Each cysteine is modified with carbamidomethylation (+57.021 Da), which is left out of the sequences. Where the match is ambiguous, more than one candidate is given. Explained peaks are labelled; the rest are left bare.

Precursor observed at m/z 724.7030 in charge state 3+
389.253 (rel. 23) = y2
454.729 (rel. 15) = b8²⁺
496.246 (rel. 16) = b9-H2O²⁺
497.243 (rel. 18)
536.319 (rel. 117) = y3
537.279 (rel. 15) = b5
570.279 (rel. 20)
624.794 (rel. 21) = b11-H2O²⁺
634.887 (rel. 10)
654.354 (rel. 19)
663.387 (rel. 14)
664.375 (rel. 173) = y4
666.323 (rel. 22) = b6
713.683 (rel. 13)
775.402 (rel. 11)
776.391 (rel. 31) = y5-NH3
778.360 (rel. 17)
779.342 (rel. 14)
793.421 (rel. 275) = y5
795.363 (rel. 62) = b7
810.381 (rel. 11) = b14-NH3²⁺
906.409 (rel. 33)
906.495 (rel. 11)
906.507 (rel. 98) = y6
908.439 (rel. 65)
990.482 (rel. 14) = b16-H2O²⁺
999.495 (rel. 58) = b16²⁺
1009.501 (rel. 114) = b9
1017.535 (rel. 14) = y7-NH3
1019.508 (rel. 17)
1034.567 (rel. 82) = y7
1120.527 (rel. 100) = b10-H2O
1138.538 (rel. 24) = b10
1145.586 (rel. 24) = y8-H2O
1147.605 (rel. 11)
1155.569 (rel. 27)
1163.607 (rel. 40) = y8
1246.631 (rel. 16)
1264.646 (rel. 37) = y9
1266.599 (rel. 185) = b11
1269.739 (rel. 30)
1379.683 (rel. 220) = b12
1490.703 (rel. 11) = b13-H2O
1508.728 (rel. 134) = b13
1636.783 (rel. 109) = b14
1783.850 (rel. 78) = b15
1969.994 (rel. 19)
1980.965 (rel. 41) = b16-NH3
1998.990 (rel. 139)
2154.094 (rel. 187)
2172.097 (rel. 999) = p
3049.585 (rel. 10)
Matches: {"HTQAVEELTEQLEQFK[hydroxyisobutyryl]R": 0.90}
Error: +0.6 ppm
Share of listed intensity explained: 82%
Protein: Myosin-11 (Myh11, O08638)
Residues: 1201-1217
Species: Mus musculus
Stretches of unproven order: H1-V5

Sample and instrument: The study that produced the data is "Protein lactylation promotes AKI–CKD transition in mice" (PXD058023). The sample is from Mus musculus. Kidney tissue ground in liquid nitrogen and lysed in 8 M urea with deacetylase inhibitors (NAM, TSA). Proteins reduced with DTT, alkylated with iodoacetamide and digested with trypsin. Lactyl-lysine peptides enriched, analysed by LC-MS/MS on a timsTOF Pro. Conditions of this sample: material: kidney. The enzyme used for digestion was trypsin. Instrument = timsTOF Pro. Where isotope peaks gave a fragment's charge, it was converted to its singly charged m/z.